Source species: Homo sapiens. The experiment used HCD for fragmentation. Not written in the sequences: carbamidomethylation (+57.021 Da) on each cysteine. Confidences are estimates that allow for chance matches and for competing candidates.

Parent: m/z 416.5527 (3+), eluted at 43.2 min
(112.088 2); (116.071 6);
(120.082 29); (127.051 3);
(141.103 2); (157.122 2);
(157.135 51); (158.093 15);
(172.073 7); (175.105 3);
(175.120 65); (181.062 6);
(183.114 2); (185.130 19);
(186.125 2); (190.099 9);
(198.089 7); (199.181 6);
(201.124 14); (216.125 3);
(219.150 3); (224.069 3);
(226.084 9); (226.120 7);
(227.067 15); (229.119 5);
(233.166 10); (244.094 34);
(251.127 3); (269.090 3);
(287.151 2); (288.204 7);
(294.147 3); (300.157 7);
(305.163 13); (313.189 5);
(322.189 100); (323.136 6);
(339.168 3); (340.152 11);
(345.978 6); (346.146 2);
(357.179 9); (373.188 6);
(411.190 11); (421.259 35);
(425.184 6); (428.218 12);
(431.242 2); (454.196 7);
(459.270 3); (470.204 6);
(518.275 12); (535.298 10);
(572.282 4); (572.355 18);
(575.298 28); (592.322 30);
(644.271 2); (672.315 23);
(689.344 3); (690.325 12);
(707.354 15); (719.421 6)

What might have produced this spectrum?
ALQDLDGNVFR
Conf.: near certain, 99%

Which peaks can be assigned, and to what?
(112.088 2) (R-NH3 immonium); (116.071 6) (?);
(120.082 29) (F immonium); (127.051 3) (?);
(141.103 2) (?); (157.122 2) (?);
(157.135 51) (a(2)+); (158.093 15) (y(1)-NH3+);
(172.073 7) (internal GN); (175.105 3) (?);
(175.120 65) (y(1)+); (181.062 6) (?);
(183.114 2) (?); (185.130 19) (b(2)+);
(186.125 2) (?); (190.099 9) (?);
(198.089 7) (?); (199.181 6) (?);
(201.124 14) (internal DL-CO); (216.125 3) (?);
(219.150 3) (?); (224.069 3) (?);
(226.084 9) (?); (226.120 7) (?);
(227.067 15) (?); (229.119 5) (internal DL);
(233.166 10) (?); (244.094 34) (internal QD);
(251.127 3) (?); (269.090 3) (?);
(287.151 2) (?); (288.204 7) (?);
(294.147 3) (?); (300.157 7) (?);
(305.163 13) (y(2)-NH3+); (313.189 5) (b(3)+);
(322.189 100) (y(2)+); (323.136 6) (?);
(339.168 3) (?); (340.152 11) (?);
(345.978 6) (?); (346.146 2) (?);
(357.179 9) (internal LQD); (373.188 6) (?);
(411.190 11) (b(4)-NH3+); (421.259 35) (y(3)+);
(425.184 6) (?); (428.218 12) (b(4)+);
(431.242 2) (?); (454.196 7) (?);
(459.270 3) (?); (470.204 6) (?);
(518.275 12) (y(4)-NH3+); (535.298 10) (y(4)+);
(572.282 4) (?); (572.355 18) (?);
(575.298 28) (y(5)-NH3+); (592.322 30) (y(5)+);
(644.271 2) (?); (672.315 23) (?);
(689.344 3) (y(6)-H2O+); (690.325 12) (y(6)-NH3+);
(707.354 15) (y(6)+); (719.421 6) (?)

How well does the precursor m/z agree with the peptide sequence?
m/z (calc) = 416.5508; error = +4.5 ppm.